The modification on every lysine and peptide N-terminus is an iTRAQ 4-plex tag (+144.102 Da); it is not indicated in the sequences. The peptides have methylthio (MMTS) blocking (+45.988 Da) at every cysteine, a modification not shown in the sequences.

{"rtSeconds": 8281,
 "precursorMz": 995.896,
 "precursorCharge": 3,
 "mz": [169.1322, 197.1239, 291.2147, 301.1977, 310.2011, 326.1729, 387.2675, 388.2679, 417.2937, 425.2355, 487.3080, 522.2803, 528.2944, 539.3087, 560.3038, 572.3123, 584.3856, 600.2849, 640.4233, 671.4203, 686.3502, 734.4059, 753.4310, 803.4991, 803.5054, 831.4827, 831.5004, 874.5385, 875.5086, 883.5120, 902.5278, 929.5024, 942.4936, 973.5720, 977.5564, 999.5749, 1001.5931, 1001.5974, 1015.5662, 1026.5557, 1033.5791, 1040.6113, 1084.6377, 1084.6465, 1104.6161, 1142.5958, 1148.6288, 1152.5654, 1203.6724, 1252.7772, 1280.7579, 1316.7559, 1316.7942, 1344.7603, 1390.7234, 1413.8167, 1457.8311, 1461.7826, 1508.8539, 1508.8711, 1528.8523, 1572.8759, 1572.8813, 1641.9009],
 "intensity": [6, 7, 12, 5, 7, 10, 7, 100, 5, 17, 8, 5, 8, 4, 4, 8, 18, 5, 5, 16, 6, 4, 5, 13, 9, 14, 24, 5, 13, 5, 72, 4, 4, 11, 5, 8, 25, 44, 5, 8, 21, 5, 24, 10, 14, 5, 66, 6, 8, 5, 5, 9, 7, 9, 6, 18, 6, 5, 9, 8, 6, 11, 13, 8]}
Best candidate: KGPPYAVM[+15.9949]PVIDPIVAGTGFSPVPK
Posterior probability: 0.99
Other contenders: none found
Mods: oxidation on M8
Chemical formula: C132[13C]9H225N30[15N]3O35S
Theoretical neutral mass: 2984.6775 Da
Intensity explained: 68%
Bonds covered: 16 of 24
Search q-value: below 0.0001
Species: Acidithiobacillus ferrooxidans
Peak assignments: y1 = 291.2147 | int. IDP = 326.1729 | y2 = 388.2679 | int. PVID = 425.2355 | y4 = 584.3856 | y5 = 671.4203 | a5 = 803.4991 | b5 = 831.5004 | a6 = 874.5385 | y7 = 875.5086 | b6 = 902.5278 | b7 = 1001.5974 | y9-H2O = 1015.5662 | y9 = 1033.5791 | b8-CH4SO = 1084.6377 | y10 = 1104.6161 | b8 = 1148.6288 | y11 = 1203.6724 | b10-CH4SO = 1280.7579 | y12 = 1316.7559 | b10 = 1344.7603 | y13 = 1413.8167 | b11 = 1457.8311 | b12-CH4SO = 1508.8711 | y14 = 1528.8523 | b12 = 1572.8759 | y15 = 1641.9009

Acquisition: Taxonomy: Acidithiobacillus ferrooxidans ATCC 53993. The study asks how the biomining acidophile Acidithiobacillus ferrooxidans ATCC 53993 copes with high cadmium concentrations. Cells grown without cadmium, cells adapted to 100 mM CdSO4 and cells given a 60 min shock in 75 mM CdSO4 were compared by iTRAQ 4-plex quantitative proteomics. The three labelled samples were pooled into one mix, which was injected three times as technical replicates. Recorded for this sample: strain: ATCC 53993; material: cells; itraq mix: control (114), adapted to 100 mM CdSO4 (115), 60 min shock in 75 mM CdSO4 (116). Protease for the digest: trypsin. Source instrument: TripleTOF 5600.